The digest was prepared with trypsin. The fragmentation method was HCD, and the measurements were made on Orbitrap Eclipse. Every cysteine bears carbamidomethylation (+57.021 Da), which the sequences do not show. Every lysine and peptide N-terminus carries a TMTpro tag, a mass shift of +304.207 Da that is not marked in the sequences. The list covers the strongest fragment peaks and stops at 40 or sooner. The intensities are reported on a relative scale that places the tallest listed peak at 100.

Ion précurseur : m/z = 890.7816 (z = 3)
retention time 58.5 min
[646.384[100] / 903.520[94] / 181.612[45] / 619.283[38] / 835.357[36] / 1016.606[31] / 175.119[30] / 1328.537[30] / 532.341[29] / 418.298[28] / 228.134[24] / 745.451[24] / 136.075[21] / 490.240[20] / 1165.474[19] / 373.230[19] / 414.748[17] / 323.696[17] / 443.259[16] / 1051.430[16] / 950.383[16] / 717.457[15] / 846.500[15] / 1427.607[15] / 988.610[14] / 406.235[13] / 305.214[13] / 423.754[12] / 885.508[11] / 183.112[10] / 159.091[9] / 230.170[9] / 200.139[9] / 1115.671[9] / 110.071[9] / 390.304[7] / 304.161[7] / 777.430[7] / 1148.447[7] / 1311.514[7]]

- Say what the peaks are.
  646.384: b3; 903.520: b6; 619.283: y4; 835.357: y6; 1016.606: b7; 175.119: y1; 1328.537: y10; 532.341: b2; 418.298: b1; 228.134: int. VQ; 745.451: b4; 136.075: immonium Y; 490.240: y3; 1165.474: y9; 1051.430: y8; 950.383: y7; 717.457: a4; 846.500: b5; 1427.607: y11; 988.610: a7; 305.214: tag ion; 885.508: b6-H2O; 159.091: immonium W; 200.139: int. VQ-CO; 1115.671: b8; 390.304: a1; 304.161: y2; 1148.447: y9-NH3; 1311.514: y10-NH3

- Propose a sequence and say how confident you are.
  LNNVTGIVQVYNTDTDEWER, probability 99%

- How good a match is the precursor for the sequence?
  The m/z should be 890.7825 in theory, so the error is -1.0 ppm.

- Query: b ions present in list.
  b1, b2, b3, b4, b5, b6, b7 and b8.